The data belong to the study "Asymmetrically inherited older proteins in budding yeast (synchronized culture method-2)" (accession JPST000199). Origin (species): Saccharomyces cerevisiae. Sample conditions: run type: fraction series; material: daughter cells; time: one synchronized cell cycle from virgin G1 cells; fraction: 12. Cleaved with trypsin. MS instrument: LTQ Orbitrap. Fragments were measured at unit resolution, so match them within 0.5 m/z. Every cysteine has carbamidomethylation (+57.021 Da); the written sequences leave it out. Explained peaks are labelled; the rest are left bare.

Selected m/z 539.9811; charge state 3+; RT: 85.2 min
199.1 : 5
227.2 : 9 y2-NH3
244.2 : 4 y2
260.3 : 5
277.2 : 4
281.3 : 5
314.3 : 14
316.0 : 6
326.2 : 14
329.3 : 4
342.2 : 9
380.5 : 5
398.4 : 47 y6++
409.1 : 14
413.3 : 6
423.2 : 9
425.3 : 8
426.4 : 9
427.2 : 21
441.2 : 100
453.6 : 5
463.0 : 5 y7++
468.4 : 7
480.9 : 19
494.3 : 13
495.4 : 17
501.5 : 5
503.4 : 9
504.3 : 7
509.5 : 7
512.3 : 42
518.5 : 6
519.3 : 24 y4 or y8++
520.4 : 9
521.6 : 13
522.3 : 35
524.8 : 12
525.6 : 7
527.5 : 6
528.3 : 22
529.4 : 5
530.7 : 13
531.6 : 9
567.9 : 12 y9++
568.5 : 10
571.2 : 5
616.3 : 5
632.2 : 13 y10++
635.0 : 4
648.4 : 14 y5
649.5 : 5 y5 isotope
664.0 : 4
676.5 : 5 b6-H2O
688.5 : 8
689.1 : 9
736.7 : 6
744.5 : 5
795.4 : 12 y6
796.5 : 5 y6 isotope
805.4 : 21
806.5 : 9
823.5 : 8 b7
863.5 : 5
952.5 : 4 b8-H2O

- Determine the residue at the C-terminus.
  The residue is lysine (K).

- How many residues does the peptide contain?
  Peptide length = 13 residues.

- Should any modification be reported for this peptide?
  No modification to report.

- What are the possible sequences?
    ELLKPLEFEFKPK: 99%

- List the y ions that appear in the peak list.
  y2, y5, y6, y7, y9 and y10.